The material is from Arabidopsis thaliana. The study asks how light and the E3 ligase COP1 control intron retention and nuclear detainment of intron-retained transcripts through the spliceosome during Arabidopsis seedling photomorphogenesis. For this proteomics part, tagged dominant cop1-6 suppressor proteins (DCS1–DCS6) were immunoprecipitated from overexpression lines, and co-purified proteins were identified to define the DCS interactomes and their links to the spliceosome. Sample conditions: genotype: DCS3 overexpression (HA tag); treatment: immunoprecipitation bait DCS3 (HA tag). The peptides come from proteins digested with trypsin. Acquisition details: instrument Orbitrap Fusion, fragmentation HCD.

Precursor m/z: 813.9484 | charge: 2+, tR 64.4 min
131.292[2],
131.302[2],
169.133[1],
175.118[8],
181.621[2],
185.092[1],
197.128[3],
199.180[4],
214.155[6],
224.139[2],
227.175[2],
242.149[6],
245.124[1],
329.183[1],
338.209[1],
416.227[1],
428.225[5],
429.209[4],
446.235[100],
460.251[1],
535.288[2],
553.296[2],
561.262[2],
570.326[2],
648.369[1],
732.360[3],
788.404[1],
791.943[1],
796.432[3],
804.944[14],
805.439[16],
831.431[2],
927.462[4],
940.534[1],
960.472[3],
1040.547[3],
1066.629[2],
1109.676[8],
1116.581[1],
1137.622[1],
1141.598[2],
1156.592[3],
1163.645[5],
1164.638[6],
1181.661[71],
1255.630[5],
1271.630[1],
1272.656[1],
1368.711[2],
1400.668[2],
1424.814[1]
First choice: QLINTLLNRDPSSR
Certainty: 90%
Modifications: none | Theoretical neutral mass: 1625.8849 Da | Mass error: -1.6 ppm | Explained intensity: 85% | Backbone bonds with an ion: 6 of 13 | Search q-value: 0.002
Peak labels:
- 175.118: y1
- 446.235: y4
- 561.262: y5
- 1272.656: y11
- 242.149: b2
- 570.326: b5
- 1066.629: b9
- 1181.661: b10
- 245.124: y2-17
- 428.225: y4-18
- 429.209: y4-17
- 927.462: y8-17
- 1040.547: y9-17
- 1141.598: y10-17
- 1255.630: y11-17
- 1368.711: y12-17
- 224.139: b2-18
- 338.209: b3-17
- 553.296: b5-17
- 1163.645: b10-18
- 1164.638: b10-17
- 214.155: a2
- 804.944: precursor-18(2+)
- 805.439: precursor-17(2+)
- 185.092: int PS
- 199.180: int LI-28
- 227.175: int LI
- 329.183: int INT